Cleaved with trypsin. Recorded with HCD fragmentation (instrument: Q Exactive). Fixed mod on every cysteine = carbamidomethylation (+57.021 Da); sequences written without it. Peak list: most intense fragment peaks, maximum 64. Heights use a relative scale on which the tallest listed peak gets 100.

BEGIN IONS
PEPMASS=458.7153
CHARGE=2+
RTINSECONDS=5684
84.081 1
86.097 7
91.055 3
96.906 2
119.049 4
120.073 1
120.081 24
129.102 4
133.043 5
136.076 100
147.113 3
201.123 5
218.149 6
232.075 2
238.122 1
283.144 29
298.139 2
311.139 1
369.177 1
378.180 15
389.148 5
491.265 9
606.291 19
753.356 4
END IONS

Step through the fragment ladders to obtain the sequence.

The neutral mass is 915.416 Da for the 2+ precursor at m/z 458.7153.

y fragments, read from the C-terminus, starting with one water and one proton (19.018):
y1 147.113: +128.095 = K
y2 218.149: +71.036 = A
y3 378.180: +160.031 = C(+57.02)
y4 491.265: +113.085 = L/I
y5 606.291: +115.026 = D
y6 753.356: +147.065 = F
The gap from the last y ion to the whole peptide (MH+) is 163.07, which corresponds to Y

The peptide assignment is YFDICAK, for which the calculated mass is 915.416 Da. Note that the steps do not separate L from I.

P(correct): 99%
Identified fragments:
Imm-K-NH3 84.081
Imm-L/I 86.097
Imm-F 120.081
y_1-H2O 129.102
Imm-C(cam) 133.043
Imm-Y 136.076
y_1 147.113
y_2-NH3 201.123
y_2 218.149
int. CA 232.075
a_2 283.144
b_2 311.139
y_3 378.180
int. DIC 389.148
y_4 491.265
y_5 606.291
y_6 753.356